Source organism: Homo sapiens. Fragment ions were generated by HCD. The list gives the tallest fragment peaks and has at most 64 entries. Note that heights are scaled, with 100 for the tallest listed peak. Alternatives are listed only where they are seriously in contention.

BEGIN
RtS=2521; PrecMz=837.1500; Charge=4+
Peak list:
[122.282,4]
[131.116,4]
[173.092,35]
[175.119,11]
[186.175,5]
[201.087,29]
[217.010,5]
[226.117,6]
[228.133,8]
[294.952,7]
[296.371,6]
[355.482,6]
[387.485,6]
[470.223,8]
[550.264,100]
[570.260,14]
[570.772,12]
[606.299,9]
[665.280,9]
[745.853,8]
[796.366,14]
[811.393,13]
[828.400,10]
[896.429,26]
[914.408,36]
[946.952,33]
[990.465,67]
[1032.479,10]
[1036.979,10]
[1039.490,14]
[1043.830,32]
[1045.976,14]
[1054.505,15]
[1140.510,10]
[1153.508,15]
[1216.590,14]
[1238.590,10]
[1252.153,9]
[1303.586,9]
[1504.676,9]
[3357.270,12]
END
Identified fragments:
- 175.119: y1 +R
- 550.264: y4 +PYD
- 665.280: y5 +D
- 1153.508: y10
- 745.853: y13++ +SHL
- 796.366: y14++ +T
- 896.429: y16++ +TV
- 946.952: y17++ +T
- 990.465: y18++ +S
- 1054.505: y19++ +Q
- 1216.590: y22++ +PQV
- 811.393: y22+++
- 201.087: b2 +AE
- 914.408: b8
- 570.260: b10++ +PQ
- 1238.590: b11 +V
- 828.400: b15++
- 1045.976: y19-NH3++
- 173.092: a2
- 226.117: internal PQ
- 228.133: internal QV
Proposed peptide: AEQTM[Oxidation]SHLPQVQSTTVTSHLNSTSVDPYDR (90%)
Mods: oxidation on M5 | Calculated mass: 3344.5579 Da | Precursor mass error: +3.9 ppm | Explained intensity: 72% | Backbone bonds with an ion: 14 of 29